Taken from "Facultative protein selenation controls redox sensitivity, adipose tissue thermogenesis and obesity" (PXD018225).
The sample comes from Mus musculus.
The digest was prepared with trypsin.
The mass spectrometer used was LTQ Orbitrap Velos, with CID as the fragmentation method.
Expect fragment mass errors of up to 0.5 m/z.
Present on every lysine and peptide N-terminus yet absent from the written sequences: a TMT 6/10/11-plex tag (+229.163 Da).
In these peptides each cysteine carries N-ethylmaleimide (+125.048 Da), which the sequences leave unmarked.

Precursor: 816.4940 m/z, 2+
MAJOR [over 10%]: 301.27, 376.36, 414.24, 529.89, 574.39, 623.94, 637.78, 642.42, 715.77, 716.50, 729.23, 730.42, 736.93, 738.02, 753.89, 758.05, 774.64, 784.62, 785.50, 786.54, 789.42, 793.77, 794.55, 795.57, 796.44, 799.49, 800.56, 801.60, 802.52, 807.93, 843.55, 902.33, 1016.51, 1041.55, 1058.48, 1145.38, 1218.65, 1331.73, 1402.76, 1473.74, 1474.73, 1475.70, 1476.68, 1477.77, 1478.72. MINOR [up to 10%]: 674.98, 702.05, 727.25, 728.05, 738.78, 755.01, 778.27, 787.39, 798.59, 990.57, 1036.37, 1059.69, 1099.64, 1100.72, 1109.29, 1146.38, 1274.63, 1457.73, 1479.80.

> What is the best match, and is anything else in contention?
AICFLRPTK
Certainty: very high, 99%

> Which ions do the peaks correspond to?
376.36 [y1] | 574.39 [y3] | 730.42 [y4] | 843.55 [y5] | 990.57 [y6] | 1218.65 [y7] | 1331.73 [y8] | 301.27 [b1] | 414.24 [b2] | 642.42 [b3] | 789.42 [b4] | 902.33 [b5] | 1058.48 [b6] | 529.89 [b6(2+)] | 1041.55 [b6-17] | 807.93 [p-18(2+)]